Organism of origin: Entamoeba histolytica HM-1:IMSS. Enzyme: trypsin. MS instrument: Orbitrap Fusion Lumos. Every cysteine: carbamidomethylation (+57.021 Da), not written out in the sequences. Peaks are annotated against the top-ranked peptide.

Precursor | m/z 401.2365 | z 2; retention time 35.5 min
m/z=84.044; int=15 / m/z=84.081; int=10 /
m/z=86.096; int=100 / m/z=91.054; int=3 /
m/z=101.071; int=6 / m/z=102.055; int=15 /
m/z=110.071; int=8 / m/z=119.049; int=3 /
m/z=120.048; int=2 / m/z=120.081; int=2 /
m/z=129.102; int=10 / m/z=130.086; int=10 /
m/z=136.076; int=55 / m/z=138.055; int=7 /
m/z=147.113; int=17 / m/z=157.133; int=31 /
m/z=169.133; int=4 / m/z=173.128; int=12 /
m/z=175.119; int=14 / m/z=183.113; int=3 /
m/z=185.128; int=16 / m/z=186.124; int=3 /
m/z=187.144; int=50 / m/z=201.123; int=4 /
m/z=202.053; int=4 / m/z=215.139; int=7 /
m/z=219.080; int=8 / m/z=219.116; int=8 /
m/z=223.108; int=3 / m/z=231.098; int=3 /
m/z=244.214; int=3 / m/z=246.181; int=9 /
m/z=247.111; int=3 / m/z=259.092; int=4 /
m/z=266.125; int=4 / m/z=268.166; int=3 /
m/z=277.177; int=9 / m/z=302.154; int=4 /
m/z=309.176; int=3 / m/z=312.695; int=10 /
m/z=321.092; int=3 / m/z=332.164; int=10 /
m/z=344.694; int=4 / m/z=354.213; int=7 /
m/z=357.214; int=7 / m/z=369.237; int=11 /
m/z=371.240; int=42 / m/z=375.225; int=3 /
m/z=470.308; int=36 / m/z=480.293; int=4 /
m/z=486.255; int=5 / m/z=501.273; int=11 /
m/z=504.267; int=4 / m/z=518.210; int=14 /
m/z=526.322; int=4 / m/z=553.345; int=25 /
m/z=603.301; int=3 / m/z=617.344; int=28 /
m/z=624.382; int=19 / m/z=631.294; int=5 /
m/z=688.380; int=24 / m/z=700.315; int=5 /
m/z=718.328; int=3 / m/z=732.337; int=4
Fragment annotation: 175.119 y1, 371.240 y3, 470.308 y4, 617.344 y5, 309.176 y5^2, 688.380 y6, 344.694 y6^2, 185.128 b2, 332.164 b3, 354.213 y3-NH3, 553.345 y5-CH4SO, 277.177 y5-CH4SO^2, 624.382 y6-CH4SO, 312.695 y6-CH4SO^2, 268.166 b3-CH4SO, 157.133 a2, 369.237 precursor-CH4SO^2, 219.080 AM[Oxidation] internal, 219.116 M[Oxidation]V-CO internal, 247.111 M[Oxidation]V internal, 86.096 immonium L/I
Hits:
  LAM[Oxidation]VPVR - 99%
PTMs: oxidation on M3; Chemical formula: C35H64N10O9S; Monoisotopic mass: 800.4578 Da; Intensity explained: 54%; Bonds covered: 5 of 6; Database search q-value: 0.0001; Protein: Small ribosomal subunit protein uS5 (EHI_020280, C4M7U0); Location: 136-142